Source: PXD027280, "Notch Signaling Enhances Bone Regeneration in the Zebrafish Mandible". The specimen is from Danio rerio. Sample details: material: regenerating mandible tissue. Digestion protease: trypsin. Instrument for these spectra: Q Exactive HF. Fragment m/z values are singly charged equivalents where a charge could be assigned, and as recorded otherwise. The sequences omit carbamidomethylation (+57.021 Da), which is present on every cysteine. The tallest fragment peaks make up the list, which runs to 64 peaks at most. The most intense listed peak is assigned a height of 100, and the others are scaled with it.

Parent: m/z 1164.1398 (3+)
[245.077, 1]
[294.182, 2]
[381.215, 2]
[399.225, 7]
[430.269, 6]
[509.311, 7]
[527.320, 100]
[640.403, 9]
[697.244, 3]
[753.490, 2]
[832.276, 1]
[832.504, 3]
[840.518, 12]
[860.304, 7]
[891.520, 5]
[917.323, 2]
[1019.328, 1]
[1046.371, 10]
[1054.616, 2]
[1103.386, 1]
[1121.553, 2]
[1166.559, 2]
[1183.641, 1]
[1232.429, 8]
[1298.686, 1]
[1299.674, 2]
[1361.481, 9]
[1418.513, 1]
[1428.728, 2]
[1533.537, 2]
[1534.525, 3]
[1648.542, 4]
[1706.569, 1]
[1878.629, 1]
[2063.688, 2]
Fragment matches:
245.077: internal-ED
294.182: internal-PPV
381.215: internal-PPVS
430.269: y4
509.311: y5-18
527.320: y5
640.403: y6
697.244: b6
753.490: y7
840.518: y8
860.304: b7
917.323: b8
1046.371: b9
1054.616: y10
1103.386: b10
1183.641: y11
1232.429: b11
1298.686: y12
1361.481: b12
1418.513: b13
1533.537: b14
1648.542: b15
2063.688: b20
Ranked matches:
1. DVDDHDYGEGEEGDDGGDGEEDEDVSLLPPVSK - 0.99
PTMs: none; Elemental formula: C142H208N36O67; Theoretical neutral mass: 3489.3976 Da; Intensity explained: 86%; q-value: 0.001; From protein: Calpain-12 isoform X1 (capn12, A0A8M2BLA7); Position in protein: 385-417; Taxon: Danio rerio; Order not fixed by the main ion series: D1-D6, G16-E20, D24-V25, P30-K33